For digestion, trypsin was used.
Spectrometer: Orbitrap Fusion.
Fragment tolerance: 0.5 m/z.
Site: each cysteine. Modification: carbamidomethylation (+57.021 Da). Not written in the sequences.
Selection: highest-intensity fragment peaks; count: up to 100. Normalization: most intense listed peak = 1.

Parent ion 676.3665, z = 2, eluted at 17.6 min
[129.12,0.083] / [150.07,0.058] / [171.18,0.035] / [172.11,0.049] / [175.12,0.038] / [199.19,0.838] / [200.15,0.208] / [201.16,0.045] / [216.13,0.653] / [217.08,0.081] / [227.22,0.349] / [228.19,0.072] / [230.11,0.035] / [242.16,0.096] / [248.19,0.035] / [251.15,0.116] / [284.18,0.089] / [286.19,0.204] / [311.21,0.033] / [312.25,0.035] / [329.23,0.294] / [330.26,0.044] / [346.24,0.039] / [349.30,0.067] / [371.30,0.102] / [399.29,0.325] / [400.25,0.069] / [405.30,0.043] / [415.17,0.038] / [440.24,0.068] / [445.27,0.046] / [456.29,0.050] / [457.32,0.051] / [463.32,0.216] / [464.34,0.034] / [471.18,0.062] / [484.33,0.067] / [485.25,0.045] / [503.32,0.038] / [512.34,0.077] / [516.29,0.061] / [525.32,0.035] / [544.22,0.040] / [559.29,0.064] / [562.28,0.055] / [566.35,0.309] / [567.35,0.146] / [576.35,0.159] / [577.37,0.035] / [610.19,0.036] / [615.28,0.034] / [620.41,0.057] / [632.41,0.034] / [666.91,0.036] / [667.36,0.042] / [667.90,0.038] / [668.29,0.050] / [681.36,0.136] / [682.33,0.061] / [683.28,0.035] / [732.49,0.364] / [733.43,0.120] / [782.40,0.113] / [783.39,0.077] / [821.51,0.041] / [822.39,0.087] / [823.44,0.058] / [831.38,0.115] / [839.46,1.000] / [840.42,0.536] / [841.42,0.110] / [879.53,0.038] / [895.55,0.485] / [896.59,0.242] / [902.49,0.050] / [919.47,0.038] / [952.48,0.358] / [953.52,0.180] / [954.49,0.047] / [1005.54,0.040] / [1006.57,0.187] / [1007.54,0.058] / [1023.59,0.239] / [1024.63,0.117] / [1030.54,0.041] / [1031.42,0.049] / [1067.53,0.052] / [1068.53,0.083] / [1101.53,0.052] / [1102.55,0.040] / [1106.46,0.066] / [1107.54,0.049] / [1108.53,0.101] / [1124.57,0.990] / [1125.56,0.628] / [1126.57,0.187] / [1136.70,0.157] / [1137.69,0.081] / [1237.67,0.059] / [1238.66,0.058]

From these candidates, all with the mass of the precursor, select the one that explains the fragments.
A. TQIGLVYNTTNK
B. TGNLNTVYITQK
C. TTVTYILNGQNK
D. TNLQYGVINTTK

Pick D, TNLQYGVINTTK.

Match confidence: 0.99
Interpreted peaks:
* 248.19 = y2
* 349.30 = y3
* 463.32 = y4
* 576.35 = y5
* 732.49 = y7
* 895.55 = y8
* 1023.59 = y9
* 512.34 = y9++
* 1136.70 = y10
* 216.13 = b2
* 329.23 = b3
* 457.32 = b4
* 620.41 = b5
* 129.12 = y1-H2O
* 230.11 = y2-H2O
* 445.27 = y4-H2O
* 1005.54 = y9-H2O
* 1006.57 = y9-NH3
* 199.19 = b2-NH3
* 311.21 = b3-H2O
* 312.25 = b3-NH3
* 440.24 = b4-NH3
* 464.34 = y4 iso1
* 577.37 = y5 iso1
* 733.43 = y7 iso1
* 896.59 = y8 iso1
* 1007.54 = y9-NH3 iso1
* 1024.63 = y9 iso1
* 1137.69 = y10 iso1